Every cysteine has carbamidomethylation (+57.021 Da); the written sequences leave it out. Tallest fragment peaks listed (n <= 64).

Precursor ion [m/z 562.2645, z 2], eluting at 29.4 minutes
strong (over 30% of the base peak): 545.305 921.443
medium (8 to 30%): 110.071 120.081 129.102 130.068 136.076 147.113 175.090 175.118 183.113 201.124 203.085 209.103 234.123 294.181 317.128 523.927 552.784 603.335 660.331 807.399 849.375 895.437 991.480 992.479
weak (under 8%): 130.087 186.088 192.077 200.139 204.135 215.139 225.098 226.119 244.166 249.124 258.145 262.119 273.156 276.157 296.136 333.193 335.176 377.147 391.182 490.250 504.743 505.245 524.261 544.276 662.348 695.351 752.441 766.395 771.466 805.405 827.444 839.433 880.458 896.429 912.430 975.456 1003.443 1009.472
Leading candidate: MANFDPSVSR (0.99)
Chemical formula: C47H74N14O16S
Monoisotopic mass: 1122.5128 Da
Precursor mass error: +1.5 ppm
Protein match: Plexin domain-containing protein 2 (Plxdc2, Q9DC11)
Position in protein: 203-212
Neutral mass: 1122.514 Da
Residues whose order the peaks leave open: P6-S9
Fragment ions:
mz,ion
175.118,y1 +R
545.305,y5
273.156,y5^2
660.331,y6 +D
807.399,y7 +F
921.443,y8 +N
992.479,y9 +A
203.085,b2 +MA
317.128,b3 +N
975.456,y9-17
175.090,a2
186.088,int(AN)
234.123,int(NF-28)
262.119,int(NF)
377.147,int(NFD)
120.081,imm(F)

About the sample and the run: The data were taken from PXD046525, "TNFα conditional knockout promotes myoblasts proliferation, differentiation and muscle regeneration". The sample was taken from Mus musculus. Recorded for this sample: material: primary myoblasts; genotype: floxed control (Tnf flox); time: 2 days differentiation; extract: cytoplasmic protein fraction. Proteins were subjected to digestion with trypsin. Instrument: Orbitrap Exploris 480, HCD.